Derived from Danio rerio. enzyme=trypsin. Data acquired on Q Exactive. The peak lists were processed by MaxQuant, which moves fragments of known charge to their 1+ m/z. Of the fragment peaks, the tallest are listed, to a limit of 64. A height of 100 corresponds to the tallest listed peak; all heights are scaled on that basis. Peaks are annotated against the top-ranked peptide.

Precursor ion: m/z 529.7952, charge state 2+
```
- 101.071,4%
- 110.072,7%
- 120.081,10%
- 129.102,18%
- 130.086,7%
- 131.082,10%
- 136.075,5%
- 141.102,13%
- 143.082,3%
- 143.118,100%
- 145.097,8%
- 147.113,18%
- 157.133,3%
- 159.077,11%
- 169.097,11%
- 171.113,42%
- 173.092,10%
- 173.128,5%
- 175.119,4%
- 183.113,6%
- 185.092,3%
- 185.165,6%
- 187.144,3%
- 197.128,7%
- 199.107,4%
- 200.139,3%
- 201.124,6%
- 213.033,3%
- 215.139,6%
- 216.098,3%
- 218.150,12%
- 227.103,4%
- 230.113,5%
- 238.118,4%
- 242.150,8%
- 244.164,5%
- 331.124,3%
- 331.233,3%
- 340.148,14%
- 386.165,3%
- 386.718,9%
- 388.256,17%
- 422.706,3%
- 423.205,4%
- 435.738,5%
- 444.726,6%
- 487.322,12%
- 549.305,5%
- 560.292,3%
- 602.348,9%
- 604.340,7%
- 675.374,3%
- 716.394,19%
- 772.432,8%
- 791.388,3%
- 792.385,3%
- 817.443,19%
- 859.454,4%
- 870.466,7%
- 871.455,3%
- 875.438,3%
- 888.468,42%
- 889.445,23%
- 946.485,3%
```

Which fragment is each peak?
129.102	y1-H2O
130.086	y1-NH3
143.118	a2
145.097	int. AT-CO
147.113	y1
171.113	b2
173.092	int. AT
200.139	y2-H2O
201.124	y2-NH3
216.098	int. TN
218.150	y2
242.150	b3
244.164	y5²⁺
331.124	int. TND
331.233	y3
386.165	int. NDVG
388.256	y4
435.738	y9-H2O²⁺
487.322	y5
602.348	y6
716.394	y7
817.443	y8
870.466	y9-H2O
871.455	y9-NH3

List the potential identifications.
GIATNDVGIAK
Match probability: 99%